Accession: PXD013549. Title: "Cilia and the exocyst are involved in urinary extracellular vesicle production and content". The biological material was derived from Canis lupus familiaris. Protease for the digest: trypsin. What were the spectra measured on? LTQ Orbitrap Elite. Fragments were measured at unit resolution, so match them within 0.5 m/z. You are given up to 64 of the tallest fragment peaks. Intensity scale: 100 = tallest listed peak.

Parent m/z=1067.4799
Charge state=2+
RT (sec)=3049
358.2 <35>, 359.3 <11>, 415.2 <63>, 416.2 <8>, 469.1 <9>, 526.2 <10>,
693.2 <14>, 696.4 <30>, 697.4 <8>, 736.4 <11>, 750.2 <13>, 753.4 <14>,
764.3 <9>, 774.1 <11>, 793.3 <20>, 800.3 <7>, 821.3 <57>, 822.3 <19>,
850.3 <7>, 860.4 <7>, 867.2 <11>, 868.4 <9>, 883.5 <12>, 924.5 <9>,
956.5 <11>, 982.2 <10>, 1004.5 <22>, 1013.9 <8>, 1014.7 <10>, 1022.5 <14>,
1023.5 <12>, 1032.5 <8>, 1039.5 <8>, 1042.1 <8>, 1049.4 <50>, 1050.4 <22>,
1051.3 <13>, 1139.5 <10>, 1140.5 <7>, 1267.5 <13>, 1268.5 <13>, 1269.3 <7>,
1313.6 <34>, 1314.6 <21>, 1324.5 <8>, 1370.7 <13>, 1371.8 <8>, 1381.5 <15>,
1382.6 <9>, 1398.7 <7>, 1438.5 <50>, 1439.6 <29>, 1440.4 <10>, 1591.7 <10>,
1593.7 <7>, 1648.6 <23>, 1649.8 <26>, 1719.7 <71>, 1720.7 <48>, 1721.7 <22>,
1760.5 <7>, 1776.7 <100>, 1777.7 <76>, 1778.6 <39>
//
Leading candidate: [+57.0215]-RC[+57.0215]ESC[+57.0215]APGYEGNPIQPGGK
Conf.: very weak, 20%
Other contenders: RC[+57.0215]E[+57.0215]SC[+57.0215]APGYEGNPIQPGGK (very weak, 10%); another sequence or form (moderate, 70%)
The doubt is over which residue is modified.
Peaks accounted for (top candidate): 358.2 y4, 696.4 y7, 1313.6 y13, 750.2 b5, 821.3 b6, 1267.5 b10, 1324.5 b11, 1438.5 b12, 1648.6 b14, 1776.7 b15, 469.1 y5-NH3, 850.3 y9-NH3, 793.3 a6 or y8-NH3, 359.3 y4 13C, 697.4 y7 13C, 822.3 b6 13C, 1314.6 y13 13C, 1439.6 b12 13C, 1649.8 b14 13C, 1777.7 b15 13C